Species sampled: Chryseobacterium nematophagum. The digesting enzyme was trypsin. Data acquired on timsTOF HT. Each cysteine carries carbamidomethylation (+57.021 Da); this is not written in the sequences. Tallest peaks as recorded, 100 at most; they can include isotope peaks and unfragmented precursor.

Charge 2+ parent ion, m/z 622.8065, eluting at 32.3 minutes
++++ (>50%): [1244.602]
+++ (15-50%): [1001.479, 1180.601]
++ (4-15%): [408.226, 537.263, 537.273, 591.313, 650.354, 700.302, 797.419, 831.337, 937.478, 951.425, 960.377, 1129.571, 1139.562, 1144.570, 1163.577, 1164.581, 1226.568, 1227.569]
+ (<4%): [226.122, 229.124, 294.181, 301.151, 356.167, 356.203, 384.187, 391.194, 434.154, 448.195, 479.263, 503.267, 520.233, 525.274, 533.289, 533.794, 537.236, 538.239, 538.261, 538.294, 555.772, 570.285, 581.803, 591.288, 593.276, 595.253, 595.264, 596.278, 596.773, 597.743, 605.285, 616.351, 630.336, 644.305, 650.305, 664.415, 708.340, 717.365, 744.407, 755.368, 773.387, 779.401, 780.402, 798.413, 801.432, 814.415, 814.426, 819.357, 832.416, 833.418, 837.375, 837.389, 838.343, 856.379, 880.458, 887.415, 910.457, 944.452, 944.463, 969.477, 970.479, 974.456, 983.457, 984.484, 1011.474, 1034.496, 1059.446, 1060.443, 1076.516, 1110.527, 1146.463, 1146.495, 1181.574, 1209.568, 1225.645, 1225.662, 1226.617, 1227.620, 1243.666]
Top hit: DKGM[Oxidation]FLENFK
Estimated probability: 99%
Formula: C56H85N13O17S
Calculated mass: 1243.5907 Da
Share of listed intensity explained: 49%
Bonds covered: 8 of 9
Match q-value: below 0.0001
Order not fixed by the main ion series: F9-K10
Peak assignments: 226.122 [b2-H2O], 294.181 [y2], 301.151 [b3], 384.187 [b4-CH4SO], 391.194 [y3-NH3], 408.226 [y3], 520.233 [y4-NH3], 537.263 [y4], 595.253 [b5], 650.354 [y5], 708.340 [b6], 773.387 [b7-CH4SO], 779.401 [y6-H2O], 780.402 [y6-H2O M+1], 797.419 [y6], 837.375 [b7], 880.458 [y7-CH4SO], 937.478 [y8-CH4SO], 944.452 [y7], 951.425 [b8], 983.457 [y8-H2O], 1001.479 [y8], 1034.496 [b9-CH4SO], 1129.571 [y9], 1244.602 [p]
Further peaks fit a co-eluting peptide: VSVEMYDMSGK (2+, m/z 623.28): 537.236 [y5], 700.302 [y6], 831.337 [y7], 960.377 [y8], 1059.446 [y9]